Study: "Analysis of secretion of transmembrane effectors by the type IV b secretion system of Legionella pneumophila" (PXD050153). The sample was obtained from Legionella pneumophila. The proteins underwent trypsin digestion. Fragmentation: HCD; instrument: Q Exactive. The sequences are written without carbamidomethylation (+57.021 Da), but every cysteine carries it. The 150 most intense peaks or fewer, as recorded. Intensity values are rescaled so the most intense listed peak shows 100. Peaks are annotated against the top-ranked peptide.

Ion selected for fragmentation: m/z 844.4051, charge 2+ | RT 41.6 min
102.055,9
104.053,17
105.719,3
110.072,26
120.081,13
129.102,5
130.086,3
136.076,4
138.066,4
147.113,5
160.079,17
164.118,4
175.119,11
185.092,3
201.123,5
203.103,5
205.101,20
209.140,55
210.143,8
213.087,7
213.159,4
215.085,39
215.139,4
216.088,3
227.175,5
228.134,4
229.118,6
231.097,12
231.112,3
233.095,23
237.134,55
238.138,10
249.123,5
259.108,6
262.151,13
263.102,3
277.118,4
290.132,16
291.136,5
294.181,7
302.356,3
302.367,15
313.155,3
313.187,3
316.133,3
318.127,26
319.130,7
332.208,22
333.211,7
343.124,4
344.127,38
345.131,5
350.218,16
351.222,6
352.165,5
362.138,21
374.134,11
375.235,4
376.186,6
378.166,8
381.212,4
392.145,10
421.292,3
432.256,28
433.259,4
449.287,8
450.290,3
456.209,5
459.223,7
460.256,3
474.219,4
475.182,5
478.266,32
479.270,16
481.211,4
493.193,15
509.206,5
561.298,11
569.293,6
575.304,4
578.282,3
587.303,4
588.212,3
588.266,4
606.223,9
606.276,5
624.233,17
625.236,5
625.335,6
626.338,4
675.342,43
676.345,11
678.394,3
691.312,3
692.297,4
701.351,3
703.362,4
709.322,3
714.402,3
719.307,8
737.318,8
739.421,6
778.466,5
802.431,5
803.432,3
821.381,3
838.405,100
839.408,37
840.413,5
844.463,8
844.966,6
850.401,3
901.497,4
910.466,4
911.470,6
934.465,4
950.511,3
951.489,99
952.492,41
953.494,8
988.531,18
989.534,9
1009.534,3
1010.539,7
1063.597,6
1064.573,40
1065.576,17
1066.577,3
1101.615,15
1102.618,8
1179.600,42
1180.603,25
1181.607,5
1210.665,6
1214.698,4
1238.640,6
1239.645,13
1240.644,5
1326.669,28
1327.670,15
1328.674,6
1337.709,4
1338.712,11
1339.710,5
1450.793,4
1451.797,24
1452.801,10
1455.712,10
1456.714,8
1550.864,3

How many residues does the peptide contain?
Number of residues: 14.

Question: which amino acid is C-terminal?
R (arginine).

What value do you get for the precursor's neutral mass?
Result 1686.796 Da; calc: (m/z − 1.00728) × 2.

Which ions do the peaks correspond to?
y1 at 175.119 | y2 at 262.151 | y3 at 375.235 | y4 at 432.256 | y5 at 561.298 | y6 at 675.342 | y7 at 838.405 | y8 at 951.489 | y9 at 1064.573 | y10 at 1179.600 | y11 at 1326.669 | y12 at 1455.712 | b2 at 233.095 | b3 at 362.138 | b4 at 509.206 | b5 at 624.233 | b6 at 737.318 | b7 at 850.401 | y7-17 at 821.381 | y8-17 at 934.465 | b2-18 at 215.085 | b3-18 at 344.127 | b5-18 at 606.223 | b6-18 at 719.307 | a2 at 205.101 | a4 at 481.211 | a6 at 709.322 | int IS at 201.123 | int TE-28 at 203.103 | int TE-18 at 213.087 | int IL at 227.175 | int DI at 229.118 | int TE at 231.097 | int EF-28 at 249.123 | int EF-18 at 259.108 | int FD at 263.102 | int EF at 277.118 | int EFD-18 at 374.134 | int FDI at 376.186 | int TEF at 378.166 | int EFD at 392.145 | int TEFD at 493.193 | imm E at 102.055 | imm M at 104.053 | imm F at 120.081 | imm Y at 136.076 | b2-18 isotope at 216.088 | b3-18 isotope at 345.131 | y4 isotope at 433.259 | b5 isotope at 625.236 | y6 isotope at 676.345 | y7 isotope at 839.408 | y7 2nd isotope at 840.413 | y8 isotope at 952.492 | y8 2nd isotope at 953.494 | y9 isotope at 1065.576 | y9 2nd isotope at 1066.577 | y10 isotope at 1180.603 | y10 2nd isotope at 1181.607 | y11 isotope at 1327.670 | y11 2nd isotope at 1328.674 | y12 isotope at 1456.714

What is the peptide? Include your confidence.
1. MTEFDILYNEGISR - very strong, 99%
Probable co-eluting peptide: HVIVTQVGDLFPSFK [z=2] - y1 at 147.113 | b2 at 237.134 | y2 at 294.181 | b3 at 350.218 | y3 at 381.212 | b4 at 449.287 | y4 at 478.266 | y5 at 625.335 | b6 at 678.394 | y8 at 910.466 | y9 at 1009.534 | y11 at 1238.640 | y12 at 1337.709 | y13 at 1450.793